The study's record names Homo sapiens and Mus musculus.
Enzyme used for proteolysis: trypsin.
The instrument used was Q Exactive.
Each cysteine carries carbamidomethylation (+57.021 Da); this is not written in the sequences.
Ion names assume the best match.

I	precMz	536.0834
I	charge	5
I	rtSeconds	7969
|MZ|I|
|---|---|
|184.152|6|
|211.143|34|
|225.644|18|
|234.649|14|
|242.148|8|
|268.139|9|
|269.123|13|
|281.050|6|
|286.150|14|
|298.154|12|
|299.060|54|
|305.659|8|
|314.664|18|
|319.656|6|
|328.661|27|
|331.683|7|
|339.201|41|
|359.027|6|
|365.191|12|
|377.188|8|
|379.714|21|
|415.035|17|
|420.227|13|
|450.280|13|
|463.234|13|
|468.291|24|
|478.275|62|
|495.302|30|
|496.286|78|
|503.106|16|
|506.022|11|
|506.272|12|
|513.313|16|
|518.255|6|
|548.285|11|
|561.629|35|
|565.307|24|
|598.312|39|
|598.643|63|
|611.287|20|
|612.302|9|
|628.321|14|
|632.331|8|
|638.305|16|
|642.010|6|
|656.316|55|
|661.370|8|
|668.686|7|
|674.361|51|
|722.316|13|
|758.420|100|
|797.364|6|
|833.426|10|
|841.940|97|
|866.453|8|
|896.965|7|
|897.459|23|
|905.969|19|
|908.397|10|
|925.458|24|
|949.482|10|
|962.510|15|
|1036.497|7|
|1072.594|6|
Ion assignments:
m/z 420.227: y3 +CLK
m/z 548.285: y4 +Q
m/z 661.370: y5 +L
m/z 758.420: y6 +P
m/z 379.714: y6++
m/z 1072.594: y8 +WK
m/z 841.940: y13++
m/z 561.629: y13+++
m/z 905.969: y14++ +Q
m/z 962.510: y15++ +L
m/z 642.010: y15+++
m/z 674.361: y16+++ +P
m/z 286.150: b2 +ER
m/z 496.286: b4 +PL
m/z 656.316: b5 +C
m/z 328.661: b5++
m/z 377.188: b6++ +P
m/z 866.453: b7 +L
m/z 833.426: y13-NH3++
m/z 896.965: y14-H2O++
m/z 897.459: y14-NH3++
m/z 268.139: b2-H2O
m/z 269.123: b2-NH3
m/z 365.191: b3-H2O
m/z 478.275: b4-H2O
m/z 638.305: b5-H2O
m/z 319.656: b5-H2O++
m/z 468.291: a4
m/z 628.321: a5
m/z 211.143: internal PL
m/z 242.148: internal LQ
m/z 339.201: internal PLQ
m/z 611.287: internal PQNRD
m/z 797.364: internal PQNRDW
Proposed peptide: ERPLCPLQPQNRDWKPLQCLK (99%)
Elemental formula: C117H190N36O32S2 | Intensity explained: 64% | Observed mass: 2675.381 Da